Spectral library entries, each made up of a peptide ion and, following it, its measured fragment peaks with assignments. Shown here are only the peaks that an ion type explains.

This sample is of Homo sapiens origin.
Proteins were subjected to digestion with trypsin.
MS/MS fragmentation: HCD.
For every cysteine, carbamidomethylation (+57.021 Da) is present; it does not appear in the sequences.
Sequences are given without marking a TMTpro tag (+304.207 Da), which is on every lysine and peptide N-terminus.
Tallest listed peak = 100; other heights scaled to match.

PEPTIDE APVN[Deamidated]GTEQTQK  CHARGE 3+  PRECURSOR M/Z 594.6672
305.215=34 tag ion
312.155=16 internal PVN[Deamidated]
348.258=9 a1
376.252=100 b1
395.742=11 y4-H2O^2
451.320=85 y1
469.271=9 y5^2
544.379=15 a3
561.370=7 y2-H2O
562.352=28 y2-NH3
572.373=44 b3
579.379=35 y2
663.404=8 y3-NH3
680.425=39 y3
687.398=40 b4
744.419=26 b5
790.464=8 y4-H2O
808.490=9 y4
827.461=19 b6-H2O
845.468=20 b6
974.514=16 b7
Reliability: firm

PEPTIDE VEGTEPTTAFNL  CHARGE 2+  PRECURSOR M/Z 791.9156
120.081=26 imm F
145.097=2 internal TA-CO
155.082=1 internal TA-H2O
171.113=3 internal PT-CO
173.092=4 internal TA
181.097=9 internal PT-H2O
191.118=3 internal AF-CO
199.107=4 internal PT
219.113=2 internal AF
228.134=2 y2-H2O
229.118=7 y2-NH3
234.123=1 internal FN-CO
246.145=6 y2
262.118=7 internal FN
282.145=11 internal PTT-H2O
300.155=2 internal PTT
305.215=6 tag ion
371.193=2 internal PTTA
376.188=1 y3-NH3
376.289=3 a1
404.284=12 b1
533.326=9 b2
590.348=7 b3
663.402=3 a4
673.385=7 b4-H2O
691.396=17 b4
802.427=9 b5-H2O
820.437=100 b5
917.487=2 b6
990.545=1 a7
1000.526=4 b7-H2O
1018.540=4 b7
1101.575=4 b8-H2O
1119.584=3 b8
1172.610=2 b9-H2O
1190.622=2 b9
Reliability: firm

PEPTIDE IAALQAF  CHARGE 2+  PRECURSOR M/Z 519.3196
120.081=16 imm F
166.086=28 y1
172.108=2 internal QA-CO
200.103=2 internal QA
237.123=7 y2
242.150=4 internal LQ
305.215=3 tag ion
347.171=3 y3-H2O
390.305=6 a1
418.300=14 b1
489.336=34 b2
532.379=5 a3
560.373=100 b3
645.461=5 a4
673.457=30 b4
801.515=4 b5
Reliability: firm